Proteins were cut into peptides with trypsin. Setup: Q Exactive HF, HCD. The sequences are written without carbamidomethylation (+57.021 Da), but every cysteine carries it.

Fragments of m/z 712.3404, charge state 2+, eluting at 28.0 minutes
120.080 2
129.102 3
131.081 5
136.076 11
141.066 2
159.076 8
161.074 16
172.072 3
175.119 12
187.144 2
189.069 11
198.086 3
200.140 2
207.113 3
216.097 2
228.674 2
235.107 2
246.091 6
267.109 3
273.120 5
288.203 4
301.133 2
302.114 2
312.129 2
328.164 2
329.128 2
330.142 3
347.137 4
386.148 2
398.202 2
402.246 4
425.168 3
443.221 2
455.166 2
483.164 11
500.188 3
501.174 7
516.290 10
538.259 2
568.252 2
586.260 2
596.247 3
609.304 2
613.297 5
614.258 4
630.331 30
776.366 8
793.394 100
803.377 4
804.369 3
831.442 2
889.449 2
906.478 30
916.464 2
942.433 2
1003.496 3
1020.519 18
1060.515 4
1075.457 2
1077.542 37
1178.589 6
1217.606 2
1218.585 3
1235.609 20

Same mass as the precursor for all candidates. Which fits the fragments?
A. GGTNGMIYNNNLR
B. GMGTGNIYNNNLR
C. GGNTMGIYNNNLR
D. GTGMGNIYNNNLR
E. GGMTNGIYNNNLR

Candidate B.

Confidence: 99%
Assignments: {"131.081": "internal-GT-CO", "136.076": "imm(Y)", "141.066": "internal-GT-H2O", "159.076": "internal-GT", "161.074": "a2", "172.072": "internal-GN", "175.119": "y1", "189.069": "b2", "198.086": "internal-GTG-H2O", "216.097": "internal-GTG", "246.091": "b3", "273.120": "internal-TGN", "288.203": "y2", "329.128": "b4-H2O", "330.142": "internal-GTGN", "347.137": "b4", "386.148": "b5-H2O", "402.246": "y3", "500.188": "b6-H2O", "501.174": "b6-NH3", "516.290": "y4", "609.304": "y11-H2O++", "614.258": "b7-NH3", "630.331": "y5", "776.366": "y6-NH3", "793.394": "y6", "889.449": "y7-NH3", "906.478": "y7", "1003.496": "y8-NH3", "1020.519": "y8", "1060.515": "y9-NH3", "1077.542": "y9", "1178.589": "y10", "1217.606": "y11-H2O", "1218.585": "y11-NH3", "1235.609": "y11"}